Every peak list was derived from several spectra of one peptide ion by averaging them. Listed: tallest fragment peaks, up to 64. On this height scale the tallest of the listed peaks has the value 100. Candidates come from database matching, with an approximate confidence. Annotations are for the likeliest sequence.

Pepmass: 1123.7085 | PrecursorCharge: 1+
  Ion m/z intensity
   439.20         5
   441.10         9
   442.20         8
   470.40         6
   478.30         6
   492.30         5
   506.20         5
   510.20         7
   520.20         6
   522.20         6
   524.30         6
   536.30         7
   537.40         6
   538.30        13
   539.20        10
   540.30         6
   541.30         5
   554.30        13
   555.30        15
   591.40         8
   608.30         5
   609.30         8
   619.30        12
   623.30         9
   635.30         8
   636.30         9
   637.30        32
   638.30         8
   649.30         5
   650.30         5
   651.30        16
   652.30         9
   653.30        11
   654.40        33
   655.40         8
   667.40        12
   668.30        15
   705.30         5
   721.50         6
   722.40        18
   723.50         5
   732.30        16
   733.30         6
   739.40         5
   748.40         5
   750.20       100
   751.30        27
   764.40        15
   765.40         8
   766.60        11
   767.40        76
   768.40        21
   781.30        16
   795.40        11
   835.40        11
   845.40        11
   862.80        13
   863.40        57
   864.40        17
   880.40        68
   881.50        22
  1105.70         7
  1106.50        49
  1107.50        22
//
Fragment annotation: y7+ 795.40 | b5+ 555.30 | b6+ +V 654.40 | b7+ +L 767.40 | b8+ +L 880.40 | b6-H2O+ 636.30 | b6-NH3+ 637.30 | b8-NH3+ 863.40 | b6-NH3+ iso1 638.30 | b6+ iso1 655.40 | b7+ iso1 768.40 | b8-NH3+ iso1 864.40 | b8+ iso1 881.50
Possible identities:
#1 NVDIIVLLPK: 0.99
PTMs: none; Formula: C53H94N12O14; Calculated monoisotopic mass: 1122.7012 Da; Intensity explained: 38%; Organism: Rattus norvegicus; Stretches of unproven order: N1-D3, P9-K10

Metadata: The sample was prepared from Rattus norvegicus. How were the ions fragmented? By CID. Low-resolution MS/MS; allow 0.5 m/z on fragment masses.